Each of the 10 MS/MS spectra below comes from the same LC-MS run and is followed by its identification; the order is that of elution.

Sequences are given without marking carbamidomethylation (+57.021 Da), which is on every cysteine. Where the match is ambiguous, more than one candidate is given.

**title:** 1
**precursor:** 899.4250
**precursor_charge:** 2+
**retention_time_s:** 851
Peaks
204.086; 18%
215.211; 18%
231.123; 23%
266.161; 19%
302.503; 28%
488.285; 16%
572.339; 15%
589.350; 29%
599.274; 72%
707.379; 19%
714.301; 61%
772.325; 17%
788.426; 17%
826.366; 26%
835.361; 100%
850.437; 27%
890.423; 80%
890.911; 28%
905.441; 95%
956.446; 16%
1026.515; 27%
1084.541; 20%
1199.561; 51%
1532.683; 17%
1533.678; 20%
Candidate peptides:
1. KHEDFDKAIN[Deamidated]GHEEK (confidence 0.90)
Mods: deamidation on N10; Matched intensity: 63%; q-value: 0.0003; Neutral mass: 1796.835 Da; Order not fixed by the main ion series: E3-D6, K7-I9, G11-E14
Fragment annotation:
- y14 2+, 835.361
- precursor-H2O 2+, 890.423
- y5, 599.274
- y6, 714.301
- b10, 1199.561
- precursor-NH3 2+, 890.911
- y9, 1026.515
- b14 2+, 826.366
- y13 13C, 1533.678
- b9, 1084.541
- b2, 266.161
- y13, 1532.683
- b6, 772.325

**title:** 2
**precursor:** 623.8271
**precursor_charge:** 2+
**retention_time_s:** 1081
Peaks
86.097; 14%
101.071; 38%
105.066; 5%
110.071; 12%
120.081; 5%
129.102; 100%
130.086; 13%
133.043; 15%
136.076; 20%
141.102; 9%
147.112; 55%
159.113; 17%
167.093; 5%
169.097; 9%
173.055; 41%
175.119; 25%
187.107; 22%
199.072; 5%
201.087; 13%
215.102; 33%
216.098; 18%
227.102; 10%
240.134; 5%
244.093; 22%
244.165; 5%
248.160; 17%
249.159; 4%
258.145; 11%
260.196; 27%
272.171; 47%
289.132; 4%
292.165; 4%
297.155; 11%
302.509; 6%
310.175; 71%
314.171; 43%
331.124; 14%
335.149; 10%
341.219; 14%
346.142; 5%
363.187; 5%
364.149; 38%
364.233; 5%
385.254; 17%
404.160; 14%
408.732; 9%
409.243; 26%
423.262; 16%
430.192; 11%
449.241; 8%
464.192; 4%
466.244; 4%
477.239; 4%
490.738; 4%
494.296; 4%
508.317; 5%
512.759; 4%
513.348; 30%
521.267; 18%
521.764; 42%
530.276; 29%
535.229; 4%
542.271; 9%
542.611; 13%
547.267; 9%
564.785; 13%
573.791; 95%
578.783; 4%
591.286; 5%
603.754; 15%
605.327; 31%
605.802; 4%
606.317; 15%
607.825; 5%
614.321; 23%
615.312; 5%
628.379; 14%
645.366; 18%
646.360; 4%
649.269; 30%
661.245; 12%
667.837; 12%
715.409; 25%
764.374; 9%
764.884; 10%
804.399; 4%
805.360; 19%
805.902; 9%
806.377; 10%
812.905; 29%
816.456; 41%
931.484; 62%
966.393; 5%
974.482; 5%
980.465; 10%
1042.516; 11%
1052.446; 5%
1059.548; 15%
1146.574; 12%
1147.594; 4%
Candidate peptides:
1. VSQDTSDKLPR with an M+1 precursor (confidence 0.99)
Mods: none; Matched intensity: 39%; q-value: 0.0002; Neutral mass: 1245.640 Da (M+1 peak); Order not fixed by the main ion series: none
Fragment annotation:
- y10 2+, 573.791
- y8, 931.484
- y2, 272.171
- y9-NH3 2+, 521.764
- y7, 816.456
- imm Q, 101.071
- y4, 513.348
- y9 2+, 530.276
- y6, 715.409
- y1, 175.119
- precursor-H2O 2+, 614.321
- b2, 187.107
- y9-H2O 2+, 521.267
- a2, 159.113
- y3, 385.254
- y9, 1059.548
- y5, 628.379
- imm L/I, 86.097
- SQD internal, 331.124
- y10-H2O 2+, 564.785
- y10, 1146.574
- y9-NH3, 1042.516
- b3-H2O, 297.155
- b4, 430.192
- y7 2+, 408.732
- b2-H2O, 169.097
- b9, 974.482
- y8 2+, 466.244

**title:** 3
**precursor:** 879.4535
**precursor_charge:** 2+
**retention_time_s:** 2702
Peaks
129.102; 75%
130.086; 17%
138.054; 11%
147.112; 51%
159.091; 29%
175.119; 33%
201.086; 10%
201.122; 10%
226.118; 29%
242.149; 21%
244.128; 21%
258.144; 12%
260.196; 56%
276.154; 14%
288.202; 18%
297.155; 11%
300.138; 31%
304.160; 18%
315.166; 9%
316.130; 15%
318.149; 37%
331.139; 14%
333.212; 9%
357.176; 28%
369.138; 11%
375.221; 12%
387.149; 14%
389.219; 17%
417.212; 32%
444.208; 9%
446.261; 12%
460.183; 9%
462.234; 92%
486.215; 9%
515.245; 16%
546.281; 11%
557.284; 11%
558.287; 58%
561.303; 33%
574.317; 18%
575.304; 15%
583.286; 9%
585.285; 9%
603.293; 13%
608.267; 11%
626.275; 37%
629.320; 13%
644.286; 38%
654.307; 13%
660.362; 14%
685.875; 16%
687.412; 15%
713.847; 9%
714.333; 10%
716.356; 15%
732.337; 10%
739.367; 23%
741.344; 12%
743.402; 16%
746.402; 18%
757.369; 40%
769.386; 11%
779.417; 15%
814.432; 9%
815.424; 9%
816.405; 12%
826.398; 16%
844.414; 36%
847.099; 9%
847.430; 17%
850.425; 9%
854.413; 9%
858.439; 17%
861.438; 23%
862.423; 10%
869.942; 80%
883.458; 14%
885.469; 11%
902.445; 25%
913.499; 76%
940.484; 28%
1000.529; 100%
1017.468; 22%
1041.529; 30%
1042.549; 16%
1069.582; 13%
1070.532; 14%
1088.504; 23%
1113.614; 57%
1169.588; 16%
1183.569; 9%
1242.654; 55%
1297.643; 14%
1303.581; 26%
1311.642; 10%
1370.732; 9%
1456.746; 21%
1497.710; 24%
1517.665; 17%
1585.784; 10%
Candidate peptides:
1. EAADKEISPELQADIK with an M+1 precursor (confidence 0.99)
Mods: none; Matched intensity: 56%; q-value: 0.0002; Neutral mass: 1756.892 Da (M+1 peak); Order not fixed by the main ion series: P9-E10
Fragment annotation:
- y9, 1000.529
- b9-H2O 2+, 462.234
- precursor-H2O 2+, 869.942
- y8, 913.499
- y1-H2O, 129.102
- y5-NH3 13C, 558.287
- y10, 1113.614
- y2, 260.196
- y11, 1242.654
- y1, 147.112
- b7, 757.369
- b6, 644.286
- b6-H2O, 626.275
- b8, 844.414
- b14, 1497.710
- b7-H2O, 739.367
- LQ internal, 242.149
- a3, 244.128
- y5, 574.317
- y1-NH3, 130.086
- y13 2+, 743.402
- b5, 515.245
- y12 2+, 685.875
- b8-H2O, 826.398
- y6, 687.412
- b4, 387.149
- PELQAD internal, 654.307
- y3, 375.221
- y4, 446.261
- a8, 816.405
- KE internal, 258.144
- y5-NH3, 557.284
- b4-H2O, 369.138
- IS internal, 201.122
- b12, 1311.642
- b2, 201.086
- ADKE internal, 444.208
- ADK internal, 315.166
- b11-H2O 2+, 583.286
- y15 2+, 814.432
- b11, 1183.569
- y12, 1370.732

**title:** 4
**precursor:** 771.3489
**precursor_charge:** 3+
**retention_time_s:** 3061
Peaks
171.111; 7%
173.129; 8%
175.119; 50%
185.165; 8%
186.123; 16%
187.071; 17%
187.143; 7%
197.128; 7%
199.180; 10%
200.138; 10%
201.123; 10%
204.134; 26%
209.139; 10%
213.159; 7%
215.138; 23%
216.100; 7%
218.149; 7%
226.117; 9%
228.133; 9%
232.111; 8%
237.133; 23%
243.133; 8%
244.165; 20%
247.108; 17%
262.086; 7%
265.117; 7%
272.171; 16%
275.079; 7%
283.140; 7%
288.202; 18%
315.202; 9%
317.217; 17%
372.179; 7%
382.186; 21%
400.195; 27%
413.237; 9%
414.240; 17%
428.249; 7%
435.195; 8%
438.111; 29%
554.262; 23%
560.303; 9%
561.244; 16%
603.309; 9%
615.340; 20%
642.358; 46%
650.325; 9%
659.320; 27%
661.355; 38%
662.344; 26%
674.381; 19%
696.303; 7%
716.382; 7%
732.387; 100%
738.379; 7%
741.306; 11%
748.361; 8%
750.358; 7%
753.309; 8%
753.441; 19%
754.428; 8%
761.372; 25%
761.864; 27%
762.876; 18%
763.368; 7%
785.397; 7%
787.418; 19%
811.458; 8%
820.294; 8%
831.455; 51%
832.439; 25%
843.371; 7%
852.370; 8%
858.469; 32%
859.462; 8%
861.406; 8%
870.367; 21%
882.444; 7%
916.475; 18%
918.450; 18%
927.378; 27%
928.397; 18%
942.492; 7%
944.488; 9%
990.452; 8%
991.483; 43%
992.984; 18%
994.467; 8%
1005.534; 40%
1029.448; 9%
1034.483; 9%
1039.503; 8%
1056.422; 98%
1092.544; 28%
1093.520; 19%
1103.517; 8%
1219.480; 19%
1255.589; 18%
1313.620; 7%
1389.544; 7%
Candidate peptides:
1. HVYPEDEGEYTCVATNELGK with an M+1 precursor (confidence 0.99)
Mods: only the fixed ones; Matched intensity: 37%; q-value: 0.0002; Neutral mass: 2311.025 Da (M+1 peak); Order not fixed by the main ion series: H1-V2, P4-E5, N16-E17, G19-K20
Fragment annotation:
- y7, 732.387
- b9, 1056.422
- y8, 831.455
- y9, 991.483
- y6, 661.355
- y10, 1092.544
- b3, 400.195
- b8, 927.378
- y2, 204.134
- b2, 237.133
- b3-H2O, 382.186
- b7, 870.367
- b10, 1219.480
- y11, 1255.589
- y3, 317.217
- y2-H2O, 186.123
- b6, 741.306
- a2, 209.139
- y5, 560.303
- y18-NH3 2+, 1029.448
- y4-H2O, 428.249
- y15 2+, 843.371

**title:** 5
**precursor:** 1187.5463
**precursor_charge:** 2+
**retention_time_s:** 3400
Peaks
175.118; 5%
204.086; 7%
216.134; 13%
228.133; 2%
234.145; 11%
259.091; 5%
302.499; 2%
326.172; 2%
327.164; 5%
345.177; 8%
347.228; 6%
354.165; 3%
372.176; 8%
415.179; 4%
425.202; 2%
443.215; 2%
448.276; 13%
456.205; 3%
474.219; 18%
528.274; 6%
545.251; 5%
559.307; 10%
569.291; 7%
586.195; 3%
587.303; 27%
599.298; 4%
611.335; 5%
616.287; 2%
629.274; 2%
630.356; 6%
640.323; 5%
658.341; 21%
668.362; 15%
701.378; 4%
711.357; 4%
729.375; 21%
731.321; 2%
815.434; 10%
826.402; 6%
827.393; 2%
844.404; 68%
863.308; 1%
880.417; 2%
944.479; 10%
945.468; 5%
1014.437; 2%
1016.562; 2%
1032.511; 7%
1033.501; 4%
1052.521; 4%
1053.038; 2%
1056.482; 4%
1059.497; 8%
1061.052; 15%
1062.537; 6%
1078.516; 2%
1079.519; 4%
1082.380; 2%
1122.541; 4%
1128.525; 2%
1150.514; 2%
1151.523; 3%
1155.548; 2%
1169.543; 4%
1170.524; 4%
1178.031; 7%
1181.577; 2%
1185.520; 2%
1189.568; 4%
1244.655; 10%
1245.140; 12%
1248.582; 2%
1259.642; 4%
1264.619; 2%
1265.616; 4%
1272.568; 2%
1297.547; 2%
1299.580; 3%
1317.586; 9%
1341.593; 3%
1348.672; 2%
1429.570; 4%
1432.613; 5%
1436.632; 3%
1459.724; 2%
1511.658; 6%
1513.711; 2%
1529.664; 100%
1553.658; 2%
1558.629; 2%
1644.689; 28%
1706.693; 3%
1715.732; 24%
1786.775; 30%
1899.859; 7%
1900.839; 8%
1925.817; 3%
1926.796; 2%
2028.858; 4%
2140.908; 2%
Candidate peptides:
1. SKEEIAADPDEEDEFGYTLSK with an M+1 precursor (confidence 0.99)
Mods: none; Matched intensity: 74%; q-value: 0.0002; Neutral mass: 2373.078 Da (M+1 peak); Order not fixed by the main ion series: S1-K2, S20-K21
Fragment annotation:
- y13, 1529.664
- b8, 844.404
- y16, 1786.775
- y14, 1644.689
- b5, 587.303
- y15, 1715.732
- b7, 729.375
- b6, 658.341
- b4, 474.219
- y6, 668.362
- b2, 216.134
- y4, 448.276
- y2, 234.145
- y8, 944.479
- y7, 815.434
- a5, 559.307
- y11, 1317.586
- b3, 345.177
- y9, 1059.497
- EEI internal, 372.176
- y17, 1899.859
- precursor-H2O 2+, 1178.031
- b5-H2O, 569.291
- y3, 347.228
- b8-H2O, 826.402
- y13-H2O, 1511.658
- EE internal, 259.091
- y5, 611.335
- b3-H2O, 327.164
- b6-H2O, 640.323
- y12, 1432.613
- b7-H2O, 711.357
- y10-H2O, 1170.524
- a7, 701.378
- b10, 1056.482
- y11-H2O, 1299.580
- EEI-H2O internal, 354.165
- b4-H2O, 456.205
- PDEED internal, 586.195
- b14, 1558.629
- b11, 1185.520
- y19-NH3, 2140.908
- EEIA internal, 443.215
- b12-NH3, 1297.547

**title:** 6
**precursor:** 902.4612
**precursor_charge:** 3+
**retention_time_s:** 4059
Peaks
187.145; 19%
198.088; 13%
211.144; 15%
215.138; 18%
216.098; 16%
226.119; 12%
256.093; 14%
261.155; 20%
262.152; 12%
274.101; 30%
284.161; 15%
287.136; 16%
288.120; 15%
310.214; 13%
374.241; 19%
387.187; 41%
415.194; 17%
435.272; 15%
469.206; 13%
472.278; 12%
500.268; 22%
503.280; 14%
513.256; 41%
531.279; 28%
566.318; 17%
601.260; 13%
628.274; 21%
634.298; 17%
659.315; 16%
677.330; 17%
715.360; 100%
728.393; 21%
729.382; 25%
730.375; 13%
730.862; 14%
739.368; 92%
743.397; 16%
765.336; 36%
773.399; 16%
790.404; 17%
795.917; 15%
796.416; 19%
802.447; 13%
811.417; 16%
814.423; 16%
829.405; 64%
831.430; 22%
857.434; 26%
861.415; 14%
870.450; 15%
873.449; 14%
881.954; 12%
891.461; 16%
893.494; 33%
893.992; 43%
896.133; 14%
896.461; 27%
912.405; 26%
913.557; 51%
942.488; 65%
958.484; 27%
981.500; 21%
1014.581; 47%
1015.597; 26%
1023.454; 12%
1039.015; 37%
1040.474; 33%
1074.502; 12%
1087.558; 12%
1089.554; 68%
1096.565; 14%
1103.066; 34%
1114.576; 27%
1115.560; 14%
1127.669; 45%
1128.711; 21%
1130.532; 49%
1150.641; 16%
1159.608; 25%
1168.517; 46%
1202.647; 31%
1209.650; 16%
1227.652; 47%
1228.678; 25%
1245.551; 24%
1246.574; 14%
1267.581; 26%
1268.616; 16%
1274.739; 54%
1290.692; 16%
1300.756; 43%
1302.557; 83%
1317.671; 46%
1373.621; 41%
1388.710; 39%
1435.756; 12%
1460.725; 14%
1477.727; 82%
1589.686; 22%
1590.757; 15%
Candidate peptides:
1. GSELLKDAQTALPLVQQFHDNHSR with an M+1 precursor (confidence 0.99)
Mods: none; Matched intensity: 40%; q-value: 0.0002; Protein: Microtubule-actin cross-linking factor 1 (A0A7M7Q4I4); Location: 6224-6247; Neutral mass: 2704.362 Da (M+1 peak); Order not fixed by the main ion series: G1-E3, P13-L14, N21-H22, S23-R24
Fragment annotation:
- y12 2+, 739.368
- y12, 1477.727
- b9, 942.488
- b12, 1227.652
- y9, 1168.517
- b4, 387.187
- y4, 513.256
- y18 2+, 1039.015
- y6, 765.336
- y19 2+, 1103.066
- y8, 1040.474
- b3, 274.101
- precursor-NH3 3+, 896.461
- b11, 1114.576
- y7, 912.405
- y10, 1267.581
- y20 2+, 1159.608
- b5, 500.268
- y14 2+, 831.430
- y17 2+, 981.500
- y5, 628.274
- b8-H2O, 796.416
- y10 2+, 634.298
- b8, 814.423
- b7, 743.397
- b12-H2O, 1209.650
- y13 2+, 795.917
- b3-H2O, 256.093
- y12-NH3 2+, 730.862
- b20 2+, 1096.565
- y15-NH3 2+, 873.449
- precursor-H2O 3+, 896.133
- y12-NH3, 1460.725
- y12-H2O 2+, 730.375
- PLV internal, 310.214
- b20-H2O 2+, 1087.558
- a5, 472.278
- y15 2+, 881.954
- y8-NH3, 1023.454
- y2, 262.152

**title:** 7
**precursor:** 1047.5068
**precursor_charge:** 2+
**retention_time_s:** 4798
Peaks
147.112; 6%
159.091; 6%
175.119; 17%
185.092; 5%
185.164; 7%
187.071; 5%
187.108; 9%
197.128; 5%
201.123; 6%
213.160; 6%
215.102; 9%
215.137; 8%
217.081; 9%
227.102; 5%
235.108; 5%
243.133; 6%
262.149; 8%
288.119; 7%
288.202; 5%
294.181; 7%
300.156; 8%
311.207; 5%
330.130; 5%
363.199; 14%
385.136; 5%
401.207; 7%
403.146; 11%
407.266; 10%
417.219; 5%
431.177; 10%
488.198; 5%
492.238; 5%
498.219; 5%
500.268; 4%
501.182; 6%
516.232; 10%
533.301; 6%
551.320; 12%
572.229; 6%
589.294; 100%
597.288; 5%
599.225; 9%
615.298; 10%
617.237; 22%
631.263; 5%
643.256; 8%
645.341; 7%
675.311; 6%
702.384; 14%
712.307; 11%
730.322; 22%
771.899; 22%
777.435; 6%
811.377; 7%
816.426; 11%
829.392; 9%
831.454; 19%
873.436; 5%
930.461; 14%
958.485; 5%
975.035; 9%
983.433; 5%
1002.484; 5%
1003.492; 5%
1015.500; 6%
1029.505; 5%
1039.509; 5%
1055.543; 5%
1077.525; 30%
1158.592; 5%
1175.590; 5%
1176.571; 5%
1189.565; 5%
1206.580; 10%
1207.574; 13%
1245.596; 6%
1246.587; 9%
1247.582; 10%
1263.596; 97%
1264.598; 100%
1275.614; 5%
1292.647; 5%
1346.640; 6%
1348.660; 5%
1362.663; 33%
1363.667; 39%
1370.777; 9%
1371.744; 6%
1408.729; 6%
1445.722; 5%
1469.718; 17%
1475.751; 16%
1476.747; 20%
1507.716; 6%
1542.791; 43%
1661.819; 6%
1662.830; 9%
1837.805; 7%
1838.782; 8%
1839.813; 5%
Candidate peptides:
1. DVDTGELVGEFNNLPETSR with an M+2 precursor (confidence 0.99)
Mods: none; Matched intensity: 65%; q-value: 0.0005; Neutral mass: 2092.999 Da (M+2 peak); Order not fixed by the main ion series: D1-V2
Fragment annotation:
- y5, 589.294
- y11 13C, 1264.598
- y11, 1263.596
- y12 13C, 1363.667
- y12, 1362.663
- y9, 1077.525
- b7, 730.322
- b6, 617.237
- y13 13C, 1476.747
- y1, 175.119
- y13, 1475.751
- y6, 702.384
- y8, 930.461
- y3, 363.199
- y10 13C, 1207.574
- y7, 816.426
- b7-H2O, 712.307
- DTGE internal, 403.146
- y10, 1206.580
- y11-NH3 13C, 1247.582
- b4, 431.177
- a2, 187.108
- b8, 829.392
- b6-H2O, 599.225
- DT internal, 217.081
- y15 13C, 1662.830
- y11-NH3, 1246.587
- b2, 215.102
- GEL internal, 300.156
- y2, 262.149
- EL-CO internal, 215.137
- TGE internal, 288.119
- b8-H2O, 811.377
- LV-CO internal, 185.164
- EL internal, 243.133
- y11-H2O, 1245.596
- y15, 1661.819
- LV internal, 213.160
- b3, 330.130
- GE internal, 187.071
- b5, 488.198
- PE internal, 227.102
- y4, 492.238
- y10-NH3, 1189.565

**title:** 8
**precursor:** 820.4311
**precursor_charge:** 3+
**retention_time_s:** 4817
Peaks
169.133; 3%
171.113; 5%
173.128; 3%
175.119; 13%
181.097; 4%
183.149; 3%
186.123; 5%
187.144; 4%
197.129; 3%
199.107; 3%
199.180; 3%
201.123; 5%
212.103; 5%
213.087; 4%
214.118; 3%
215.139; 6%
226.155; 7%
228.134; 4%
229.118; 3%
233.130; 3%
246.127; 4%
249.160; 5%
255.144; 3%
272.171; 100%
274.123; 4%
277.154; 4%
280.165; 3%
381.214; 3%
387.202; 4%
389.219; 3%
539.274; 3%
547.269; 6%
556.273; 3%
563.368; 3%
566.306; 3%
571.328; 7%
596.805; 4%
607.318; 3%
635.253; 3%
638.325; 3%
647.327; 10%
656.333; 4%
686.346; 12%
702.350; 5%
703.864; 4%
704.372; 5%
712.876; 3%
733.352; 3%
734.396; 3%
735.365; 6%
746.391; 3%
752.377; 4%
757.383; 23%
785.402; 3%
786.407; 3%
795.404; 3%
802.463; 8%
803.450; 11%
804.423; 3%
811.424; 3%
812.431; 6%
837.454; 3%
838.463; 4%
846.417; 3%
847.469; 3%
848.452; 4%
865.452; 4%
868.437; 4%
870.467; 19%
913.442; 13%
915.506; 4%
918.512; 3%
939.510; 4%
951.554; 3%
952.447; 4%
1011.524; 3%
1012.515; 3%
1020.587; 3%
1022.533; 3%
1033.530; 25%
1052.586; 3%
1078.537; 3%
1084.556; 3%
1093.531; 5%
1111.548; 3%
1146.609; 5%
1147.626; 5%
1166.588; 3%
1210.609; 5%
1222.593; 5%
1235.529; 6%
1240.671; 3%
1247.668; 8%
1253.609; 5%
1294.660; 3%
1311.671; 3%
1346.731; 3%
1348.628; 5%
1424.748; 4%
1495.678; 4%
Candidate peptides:
1. YPKPDTPNPTVTLYIADLADPR with an M+2 precursor (confidence 0.90)
Mods: none; Matched intensity: 63%; Neutral mass: 2458.271 Da (M+2 peak); Order not fixed by the main ion series: Y1-K3, P4-T6, P7-N8, P9-T10, D17-A19
Fragment annotation:
- y2, 272.171
- y9, 1033.530
- y7, 757.383
- y8, 870.467
- b8, 913.442
- y1, 175.119
- y6, 686.346
- b12-H2O 2+, 647.327
- y11, 1247.668
- PK internal, 226.155
- b10-H2O 2+, 547.269
- TL internal, 215.139
- b10-H2O, 1093.531
- TV internal, 201.123
- y10, 1146.609
- TP-CO internal, 171.113
- b11, 1210.609
- b13-H2O 2+ 13C, 704.372
- PN internal, 212.103
- b6, 702.350
- TP-H2O internal, 181.097
- TL-CO internal, 187.144
- y3, 387.202
- b11-H2O 2+, 596.805
- PD internal, 213.087
- b12 2+, 656.333
- b13-H2O 2+, 703.864
- y5-H2O 2+, 277.154
- b13, 1424.748
- TV-CO internal, 173.128
- DL internal, 229.118
- b13 2+, 712.876
- b10 2+, 556.273
- b10, 1111.548
- TP internal, 199.107
- y2-NH3, 255.144
- TL-H2O internal, 197.129
- b20-H2O 2+, 1084.556
- b12, 1311.671
- a2, 233.130
- y12, 1346.731
- b14-H2O 2+, 785.402
- b3, 389.219

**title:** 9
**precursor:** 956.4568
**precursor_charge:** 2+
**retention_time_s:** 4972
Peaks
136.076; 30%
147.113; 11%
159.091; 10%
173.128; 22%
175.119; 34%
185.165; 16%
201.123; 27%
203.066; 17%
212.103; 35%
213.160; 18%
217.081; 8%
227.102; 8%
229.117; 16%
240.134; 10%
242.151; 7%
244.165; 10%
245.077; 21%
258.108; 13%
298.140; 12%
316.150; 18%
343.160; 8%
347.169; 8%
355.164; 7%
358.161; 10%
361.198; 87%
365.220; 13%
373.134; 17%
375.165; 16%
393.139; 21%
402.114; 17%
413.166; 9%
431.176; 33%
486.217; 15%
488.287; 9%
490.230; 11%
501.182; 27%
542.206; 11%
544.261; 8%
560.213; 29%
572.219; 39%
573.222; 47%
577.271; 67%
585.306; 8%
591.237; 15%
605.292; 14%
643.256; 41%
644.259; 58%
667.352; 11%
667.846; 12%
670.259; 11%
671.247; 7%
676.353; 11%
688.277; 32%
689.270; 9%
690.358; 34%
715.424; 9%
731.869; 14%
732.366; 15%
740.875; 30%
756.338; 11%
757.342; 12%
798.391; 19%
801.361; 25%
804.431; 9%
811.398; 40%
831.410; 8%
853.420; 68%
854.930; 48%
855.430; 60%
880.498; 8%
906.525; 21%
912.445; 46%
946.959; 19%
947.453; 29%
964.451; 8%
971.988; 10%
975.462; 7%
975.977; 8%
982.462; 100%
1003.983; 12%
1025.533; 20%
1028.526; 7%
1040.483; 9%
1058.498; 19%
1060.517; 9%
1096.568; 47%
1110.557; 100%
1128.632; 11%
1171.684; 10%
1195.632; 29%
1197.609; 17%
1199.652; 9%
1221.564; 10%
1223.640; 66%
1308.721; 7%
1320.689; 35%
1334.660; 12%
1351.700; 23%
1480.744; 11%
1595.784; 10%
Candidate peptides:
1. SDLDEQLKEYISEWR with an M+1 precursor (confidence 0.99)
Mods: none; Matched intensity: 59%; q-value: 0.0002; Neutral mass: 1910.899 Da (M+1 peak); Order not fixed by the main ion series: S12-E13
Fragment annotation:
- y8, 1110.557
- y7, 982.462
- y2, 361.198
- y6, 853.420
- y4, 577.271
- y9, 1223.640
- y13 2+ 13C, 855.430
- y13 2+, 854.930
- y14 2+, 912.445
- y5, 690.358
- y1, 175.119
- b4, 431.176
- b6, 688.277
- y11 2+, 740.875
- imm Y, 136.076
- precursor-NH3 2+, 947.453
- IS internal, 201.123
- b7, 801.361
- y10, 1351.700
- IS-CO internal, 173.128
- DE internal, 245.077
- precursor-H2O 2+, 946.959
- b9, 1058.498
- y12 2+, 798.391
- b3, 316.150
- DEQ internal, 373.134
- b2, 203.066
- DL internal, 229.117
- LDEQ internal, 486.217
- y11-NH3 2+, 732.366
- y11-H2O 2+, 731.869
- EQ internal, 258.108
- b3-H2O, 298.140
- y10-NH3 2+, 667.846
- b5-H2O, 542.206
- y10 2+, 676.353
- y10-H2O 2+, 667.352
- y11, 1480.744
- LDE internal, 358.161
- b10, 1221.564
- imm W, 159.091
- b4-H2O, 413.166
- b9-H2O, 1040.483
- SE internal, 217.081
- y7-H2O, 964.451
- QL internal, 242.151
- b6-NH3, 671.247

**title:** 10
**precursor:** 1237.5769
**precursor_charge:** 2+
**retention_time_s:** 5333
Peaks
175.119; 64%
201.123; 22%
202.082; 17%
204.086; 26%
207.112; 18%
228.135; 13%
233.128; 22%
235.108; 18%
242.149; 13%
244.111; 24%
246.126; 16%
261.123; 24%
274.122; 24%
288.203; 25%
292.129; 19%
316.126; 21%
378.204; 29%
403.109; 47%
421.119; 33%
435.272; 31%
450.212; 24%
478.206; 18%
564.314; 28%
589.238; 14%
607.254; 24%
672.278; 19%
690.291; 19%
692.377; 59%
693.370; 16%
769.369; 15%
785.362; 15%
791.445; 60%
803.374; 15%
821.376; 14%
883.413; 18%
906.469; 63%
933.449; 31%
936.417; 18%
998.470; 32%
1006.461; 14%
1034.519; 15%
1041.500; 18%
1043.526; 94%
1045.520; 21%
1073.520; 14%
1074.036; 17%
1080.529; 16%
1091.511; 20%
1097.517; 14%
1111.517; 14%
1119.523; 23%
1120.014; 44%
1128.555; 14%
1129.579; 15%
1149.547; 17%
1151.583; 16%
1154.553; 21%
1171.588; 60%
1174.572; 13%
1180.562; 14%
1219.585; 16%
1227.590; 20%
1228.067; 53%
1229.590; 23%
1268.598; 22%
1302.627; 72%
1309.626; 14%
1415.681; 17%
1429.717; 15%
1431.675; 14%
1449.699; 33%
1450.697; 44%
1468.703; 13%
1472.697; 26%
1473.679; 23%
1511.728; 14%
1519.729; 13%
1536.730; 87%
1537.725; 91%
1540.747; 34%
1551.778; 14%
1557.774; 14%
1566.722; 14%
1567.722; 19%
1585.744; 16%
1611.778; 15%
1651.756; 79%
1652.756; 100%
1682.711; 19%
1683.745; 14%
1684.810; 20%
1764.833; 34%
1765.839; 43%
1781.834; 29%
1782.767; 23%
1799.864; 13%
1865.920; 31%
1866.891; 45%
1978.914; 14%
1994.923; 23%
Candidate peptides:
1. SFGWETLDSFMQHDVQEFLR with an M+2 precursor (confidence 0.99)
Mods: none; Matched intensity: 55%; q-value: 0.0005; Neutral mass: 2473.139 Da (M+2 peak); Order not fixed by the main ion series: S1-F2
Fragment annotation:
- y13 13C, 1652.756
- y8, 1043.526
- y12 13C, 1537.725
- y12, 1536.730
- y13, 1651.756
- y10, 1302.627
- y1, 175.119
- y7, 906.469
- y9, 1171.588
- y6, 791.445
- y5, 692.377
- precursor-NH3 2+, 1228.067
- y11 13C, 1450.697
- y14 13C, 1765.839
- y14, 1764.833
- y11, 1449.699
- y3, 435.272
- y15 2+, 933.449
- y4, 564.314
- y2, 288.203
- GW internal, 244.111
- b3-H2O, 274.122
- a4, 450.212
- b5, 607.254
- y16, 1994.923
- y18 2+, 1119.523
- y9-NH3, 1154.553
- b3, 292.129
- b6-H2O, 690.291
- b4, 478.206
- b2, 235.108
- a2, 207.112
- b8, 936.417
- b7-H2O, 803.374
- y11-H2O, 1431.675
- b5-H2O, 589.238
- b7, 821.376
- VQ internal, 228.135

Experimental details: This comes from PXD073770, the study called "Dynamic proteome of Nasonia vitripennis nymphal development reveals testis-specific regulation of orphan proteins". The sample comes from Nasonia vitripennis. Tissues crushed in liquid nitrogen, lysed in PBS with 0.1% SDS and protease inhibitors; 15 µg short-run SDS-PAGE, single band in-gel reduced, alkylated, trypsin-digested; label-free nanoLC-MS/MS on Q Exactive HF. Digested with trypsin. For these measurements the instrument was Q Exactive HF.